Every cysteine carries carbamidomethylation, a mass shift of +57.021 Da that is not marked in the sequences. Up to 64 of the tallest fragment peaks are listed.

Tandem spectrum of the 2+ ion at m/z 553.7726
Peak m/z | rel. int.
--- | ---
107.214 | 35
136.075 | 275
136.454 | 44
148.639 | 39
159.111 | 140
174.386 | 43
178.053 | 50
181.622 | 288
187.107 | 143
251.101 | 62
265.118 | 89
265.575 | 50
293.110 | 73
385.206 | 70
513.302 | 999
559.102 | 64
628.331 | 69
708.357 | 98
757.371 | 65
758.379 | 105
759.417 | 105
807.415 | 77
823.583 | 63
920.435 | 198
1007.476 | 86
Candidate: VSYEDPPTAK (confident)
Formula: C49H75N11O18
Calculated mass: 1105.5292 Da
Explained intensity: 66%
Bonds covered: 5 of 9
Protein: RNA-binding protein EWS (EWSR1, Q01844)
Location: 415-424
Organism: Homo sapiens
Precursor neutral mass: 1105.531 Da
Order not fixed by the main ion series: P6-K10
Peaks accounted for:
imm. Y: 136.075
a2: 159.111
b2: 187.107
SY internal: 251.101
YE-CO internal: 265.118
YE internal: 293.110
y5: 513.302
y6: 628.331
y7: 757.371
y8: 920.435
y9: 1007.476

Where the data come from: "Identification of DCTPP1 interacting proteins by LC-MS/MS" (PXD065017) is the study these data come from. organism=Homo sapiens. The study identifies proteins interacting with DCTPP1 in a human first-trimester extravillous trophoblast cell line, to explain how DCTPP1 protects against oxidative stress and apoptosis. HA-tagged DCTPP1 was immunoprecipitated with anti-HA beads and compared with control immunoprecipitates, three replicates each, by label-free LC-MS/MS. Sample details: strain: HTR-8/SVneo; material: cell lysate; treatment: anti-HA immunoprecipitation; extract: anti-HA immunoprecipitate, in-gel tryptic digest. The enzyme used for digestion was trypsin. The instrument in this experiment was Orbitrap Eclipse. The peak lists were processed by MaxQuant, which moves fragments of known charge to their 1+ m/z.